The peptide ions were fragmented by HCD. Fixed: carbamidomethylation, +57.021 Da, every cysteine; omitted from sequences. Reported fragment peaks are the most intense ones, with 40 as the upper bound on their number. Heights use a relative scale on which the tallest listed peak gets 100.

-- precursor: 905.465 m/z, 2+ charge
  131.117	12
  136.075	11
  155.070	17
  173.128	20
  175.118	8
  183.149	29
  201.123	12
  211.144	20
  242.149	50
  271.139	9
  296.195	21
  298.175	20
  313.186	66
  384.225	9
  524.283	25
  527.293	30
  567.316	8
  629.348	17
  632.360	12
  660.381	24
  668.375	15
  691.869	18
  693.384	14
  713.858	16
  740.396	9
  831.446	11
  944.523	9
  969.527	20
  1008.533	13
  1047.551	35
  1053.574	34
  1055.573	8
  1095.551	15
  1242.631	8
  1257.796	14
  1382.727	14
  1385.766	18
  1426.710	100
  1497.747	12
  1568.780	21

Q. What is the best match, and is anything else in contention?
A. IQAAPSFSNSFPQIFR
Conf.: very high

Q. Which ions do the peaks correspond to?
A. 175.118 [y1], 242.149 [b2], 271.139 [int QAA], 313.186 [b3], 384.225 [b4], 660.381 [y5], 713.858 [y12++], 1008.533 [y8], 1095.551 [y9], 1242.631 [y10], 1426.710 [y12], 1497.747 [y13], 1568.780 [y14]

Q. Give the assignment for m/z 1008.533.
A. Peak at m/z 1008.533, assigned y8: the last 8 residues (NSFPQIFR), charge 1+.

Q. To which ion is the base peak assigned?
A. What appears at m/z 1426.710 is y12, namely the last 12 residues (PSFSNSFPQIFR), charge 1+.

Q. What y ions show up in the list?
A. y1, y5, y8, y9, y10, y12, y13 and y14.

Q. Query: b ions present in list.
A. b2, b3 and b4.